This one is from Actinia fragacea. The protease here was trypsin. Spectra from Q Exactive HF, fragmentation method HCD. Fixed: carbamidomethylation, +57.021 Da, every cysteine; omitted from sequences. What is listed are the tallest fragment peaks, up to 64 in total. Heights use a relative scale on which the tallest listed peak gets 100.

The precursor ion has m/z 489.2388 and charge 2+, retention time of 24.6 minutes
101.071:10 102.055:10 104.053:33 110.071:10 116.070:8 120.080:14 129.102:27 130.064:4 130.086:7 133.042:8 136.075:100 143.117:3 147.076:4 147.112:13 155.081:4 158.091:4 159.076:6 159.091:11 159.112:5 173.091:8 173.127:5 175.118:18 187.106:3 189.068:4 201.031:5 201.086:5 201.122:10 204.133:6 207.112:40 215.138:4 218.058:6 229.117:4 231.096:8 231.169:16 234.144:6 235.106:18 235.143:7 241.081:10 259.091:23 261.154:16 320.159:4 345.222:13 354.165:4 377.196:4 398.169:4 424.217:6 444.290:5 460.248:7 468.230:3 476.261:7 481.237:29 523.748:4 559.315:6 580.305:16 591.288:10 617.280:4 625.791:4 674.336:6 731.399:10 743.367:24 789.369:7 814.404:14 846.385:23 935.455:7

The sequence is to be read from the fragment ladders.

The 2+ precursor ion, m/z 489.2388, has neutral mass 976.463 Da.

y ions: C-terminus first, starting mass water plus a proton (19.018):
y1 147.112: +128.094 = K
y2 204.133: +57.021 = G
y3 261.154: +57.021 = G
y4 424.217: +163.063 = Y
y5 481.237: +57.020 = G
y6 580.305: +99.068 = V
y7 743.367: +163.062 = Y
y8 814.404: +71.037 = A
Mass difference, last y ion to MH+: 163.07 = Y

Take a proton (1.007) as the start and read the b series from the N-terminus:
b2 235.106: +234.099 = maybe A + Y, or F + S, or H + P; order not shown
b3 398.169: +163.063 = Y

Matched peptide: YAYVGYGGK. Calculated mass: 976.465 Da.

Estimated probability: 0.99
Explained peaks: 129.102: y1-H2O | 130.086: y1-NH3 | 136.075: imm. Y | 147.112: y1 | 187.106: y2-NH3 | 204.133: y2 | 207.112: a2 | 235.106: b2 | 261.154: y3 | 320.159: internal YVG | 398.169: b3 | 424.217: y4 | 481.237: y5 | 580.305: y6 | 743.367: y7 | 814.404: y8